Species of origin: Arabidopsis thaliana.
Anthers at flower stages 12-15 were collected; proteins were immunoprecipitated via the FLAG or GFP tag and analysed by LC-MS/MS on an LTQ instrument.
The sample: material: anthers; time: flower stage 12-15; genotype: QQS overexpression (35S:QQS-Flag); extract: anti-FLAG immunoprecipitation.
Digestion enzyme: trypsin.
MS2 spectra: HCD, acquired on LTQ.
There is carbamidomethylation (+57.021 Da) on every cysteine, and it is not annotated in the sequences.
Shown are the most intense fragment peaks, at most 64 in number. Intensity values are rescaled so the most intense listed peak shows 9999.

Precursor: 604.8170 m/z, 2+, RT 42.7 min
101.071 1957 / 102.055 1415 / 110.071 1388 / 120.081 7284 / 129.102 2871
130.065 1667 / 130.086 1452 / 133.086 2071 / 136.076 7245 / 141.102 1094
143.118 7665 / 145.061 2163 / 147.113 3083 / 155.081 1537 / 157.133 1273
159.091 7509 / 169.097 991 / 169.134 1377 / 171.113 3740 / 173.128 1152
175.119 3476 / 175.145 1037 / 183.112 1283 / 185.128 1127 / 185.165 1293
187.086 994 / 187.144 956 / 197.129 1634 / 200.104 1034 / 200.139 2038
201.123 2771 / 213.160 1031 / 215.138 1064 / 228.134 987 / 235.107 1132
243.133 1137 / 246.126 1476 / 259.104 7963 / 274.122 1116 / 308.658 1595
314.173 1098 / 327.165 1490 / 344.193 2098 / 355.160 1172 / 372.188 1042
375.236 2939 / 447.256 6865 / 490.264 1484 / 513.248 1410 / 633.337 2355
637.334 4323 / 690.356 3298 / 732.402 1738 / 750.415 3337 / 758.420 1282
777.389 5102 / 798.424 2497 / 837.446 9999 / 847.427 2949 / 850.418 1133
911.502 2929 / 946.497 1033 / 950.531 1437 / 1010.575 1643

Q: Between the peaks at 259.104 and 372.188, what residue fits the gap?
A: Peak-to-peak difference 113.084; matches leucine or isoleucine (L/I), residue mass 113.084.

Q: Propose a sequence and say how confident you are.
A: SGNISIFDISR (firm)

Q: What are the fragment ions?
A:
120.08 → immonium F
145.06 → b2
175.12 → y1
259.10 → b3
344.19 → a4
355.16 → b4-17
372.19 → b4
375.24 → y3
490.26 → y4
637.33 → y5
732.40 → y6-18
750.42 → y6
837.45 → y7
950.53 → y8

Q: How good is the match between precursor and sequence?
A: The calculated m/z equals 604.8171; accordingly, the error equals -0.2 ppm.

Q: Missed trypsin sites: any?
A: None present.

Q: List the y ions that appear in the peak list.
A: y1, y3, y4, y5, y6, y7 and y8.